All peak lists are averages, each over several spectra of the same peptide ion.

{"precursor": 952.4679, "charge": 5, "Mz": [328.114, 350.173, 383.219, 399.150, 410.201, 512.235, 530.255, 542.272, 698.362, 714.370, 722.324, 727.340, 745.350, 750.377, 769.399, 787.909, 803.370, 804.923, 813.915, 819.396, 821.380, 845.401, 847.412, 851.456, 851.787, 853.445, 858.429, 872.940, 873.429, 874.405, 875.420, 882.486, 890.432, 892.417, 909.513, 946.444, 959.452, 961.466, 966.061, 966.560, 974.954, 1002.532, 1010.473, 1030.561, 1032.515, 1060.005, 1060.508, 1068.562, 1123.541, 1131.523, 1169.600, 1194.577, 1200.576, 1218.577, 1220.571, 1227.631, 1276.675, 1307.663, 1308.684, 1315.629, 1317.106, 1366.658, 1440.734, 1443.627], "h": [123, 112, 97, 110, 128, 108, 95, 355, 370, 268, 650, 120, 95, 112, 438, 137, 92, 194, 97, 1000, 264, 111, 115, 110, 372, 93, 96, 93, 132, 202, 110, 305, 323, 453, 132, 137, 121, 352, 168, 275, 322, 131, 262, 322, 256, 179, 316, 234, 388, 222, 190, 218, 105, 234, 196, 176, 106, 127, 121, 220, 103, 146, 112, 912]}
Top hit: ATTQQSGFAPAASPLASTIVQTPDDAIVAGFTSIPSQGDNMPAYHAR [0.90]
Mods: none
Formula: C207H321N57O70S
Calculated monoisotopic mass: 4757.3031 Da
Intensity explained: 34%
Bond coverage: 15 of 46
Source protein: Putative carboxymethylenebutenolidase (ysgA, P56262)
Organism: Escherichia coli
Fragment ions: int(PDD) (328.114) | y_3 (383.219) | int(PDDA) (399.150) | int(PDDAI) (512.235) | b_5 (530.255) | y_6 (714.370) | y_13 2+ (722.324) | b_8-H2O (803.370) | b_8 (821.380) | y_7 (845.401) | b_9-H2O (874.405) | b_9-H2O isotope (875.420) | b_9 (892.417) | y_17 2+ (946.444) | y_8 (959.452) | y_18 2+ (974.954) | y_19 2+ (1010.473) | a_11 (1032.515) | y_20 2+ (1060.005) | b_11 (1060.508) | b_13-H2O (1200.576) | b_13 (1218.577) | b_14 (1315.629)

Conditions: Species sampled: Escherichia coli. The fragments were produced by HCD.